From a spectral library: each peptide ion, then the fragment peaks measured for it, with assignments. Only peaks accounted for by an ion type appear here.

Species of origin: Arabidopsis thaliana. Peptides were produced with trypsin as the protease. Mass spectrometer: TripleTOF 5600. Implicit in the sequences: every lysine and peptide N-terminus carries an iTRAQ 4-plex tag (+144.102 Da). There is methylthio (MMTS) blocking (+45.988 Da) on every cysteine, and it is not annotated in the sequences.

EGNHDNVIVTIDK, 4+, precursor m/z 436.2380
406.239;100 (y2),1741.917;77 (precursor),910.410;73 (b7),1023.496;71 (b8),406.173;65 (b6++),519.325;43 (y3)
1122.555;30 (b9),1223.615;28 (b10),620.372;21 (y4),445.222;18 (b3),811.346;15 (b6),995.504;13 (a8)
582.281;13 (b4),697.296;13 (b5),397.661;11 (b6-NH3++),230.076;11 (int. DN),1205.601;10 (b10-H2O),417.221;10 (a3)
431.733;8 (precursor-H2O++++),719.435;6 (y5)
Conf.: 99%

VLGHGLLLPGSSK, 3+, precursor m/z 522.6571
619.365;100 (y5),291.212;61 (y1),417.766;57 (b7++),361.223;46 (b6++),310.176;42 (y5++),414.287;38 (b3)
608.364;35 (b5),551.333;26 (b4),834.538;25 (b7),947.609;24 (b8),378.243;24 (y2),474.316;22 (b8++)
732.449;18 (y6),465.279;15 (y3),465.303;10 (b8-H2O++),447.262;9 (y3-H2O),504.292;8 (y4-H2O),806.542;7 (a7)
929.597;7 (b8-H2O),845.525;6 (y7)
Conf.: 99%

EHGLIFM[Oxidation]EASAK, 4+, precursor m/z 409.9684
449.280;100 (y3),581.317;68 (b4),291.209;49 (y1),559.275;43 (b8++),362.248;40 (y2),694.398;38 (b5)
468.226;24 (b3),405.465;19 (precursor-H2O++++),494.757;19 (b7++),553.316;17 (a4),347.702;10 (b5++),841.473;9 (b6)
424.149;6 (int. FM[Oxidation]E),520.329;5 (y4),274.153;4 (b1),1188.577;4 (b9),502.307;4 (y4-H2O)
Conf.: 99%